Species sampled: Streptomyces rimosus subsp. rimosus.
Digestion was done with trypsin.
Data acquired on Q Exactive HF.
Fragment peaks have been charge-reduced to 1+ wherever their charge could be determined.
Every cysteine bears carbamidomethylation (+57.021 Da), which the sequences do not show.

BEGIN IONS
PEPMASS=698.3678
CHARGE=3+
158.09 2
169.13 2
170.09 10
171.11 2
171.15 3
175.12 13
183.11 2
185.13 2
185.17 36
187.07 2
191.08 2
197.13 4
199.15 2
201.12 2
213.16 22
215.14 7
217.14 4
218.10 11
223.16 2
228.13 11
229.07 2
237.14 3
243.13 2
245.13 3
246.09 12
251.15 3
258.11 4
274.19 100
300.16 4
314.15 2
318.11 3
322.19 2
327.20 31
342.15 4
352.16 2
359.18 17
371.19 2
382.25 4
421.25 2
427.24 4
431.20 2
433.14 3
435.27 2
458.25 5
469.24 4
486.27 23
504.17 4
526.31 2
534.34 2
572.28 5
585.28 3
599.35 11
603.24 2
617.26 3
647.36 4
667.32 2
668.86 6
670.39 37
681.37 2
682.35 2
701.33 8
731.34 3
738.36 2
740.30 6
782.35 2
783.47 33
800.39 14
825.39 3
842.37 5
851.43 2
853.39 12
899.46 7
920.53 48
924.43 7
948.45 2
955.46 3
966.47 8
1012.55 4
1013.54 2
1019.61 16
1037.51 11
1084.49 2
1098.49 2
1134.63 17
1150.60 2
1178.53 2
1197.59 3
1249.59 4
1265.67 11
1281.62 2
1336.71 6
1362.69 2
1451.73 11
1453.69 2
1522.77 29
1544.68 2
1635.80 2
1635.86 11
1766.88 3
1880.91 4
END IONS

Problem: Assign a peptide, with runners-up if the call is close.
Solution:
1) VLNMLADAMDVHLALPDVR, 0.99

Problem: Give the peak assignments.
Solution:
mz,ion
175.12,y1 +R
274.19,y2 +V
486.27,y4 +PD
599.35,y5 +L
670.39,y6 +A
783.47,y7 +L
920.53,y8 +H
1019.61,y9 +V
1134.63,y10 +D
1265.67,y11 +M
1336.71,y12 +A
668.86,y12++
1451.73,y13 +D
1522.77,y14 +A
1635.86,y15 +L
213.16,b2 +VL
327.20,b3 +N
458.25,b4 +M
158.09,y1-NH3
469.24,y4-NH3
185.17,a2
185.13,int(LA)
187.07,int(AD)
217.14,int(ML-CO)
218.10,int(NM-CO)
223.16,int(HL-CO)
228.13,int(LN)
237.14,int(VH)
245.13,int(ML)
246.09,int(NM)
251.15,int(HL)
258.11,int(ADA)
300.16,int(LAD)
318.11,int(DAM)
322.19,int(HLA)
352.16,int(DVH)
359.18,int(LNM)
371.19,int(LADA)
431.20,int(MLAD)
433.14,int(DAMD)
435.27,int(HLAL)

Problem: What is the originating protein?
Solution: NADH-quinone oxidoreductase (nqo5, A0ABY3Z3B9), residues 689 to 707.

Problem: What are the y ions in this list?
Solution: y1, y2, y4, y5, y6, y7, y8, y9, y10, y11, y12, y13, y14 and y15.

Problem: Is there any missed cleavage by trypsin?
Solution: Zero.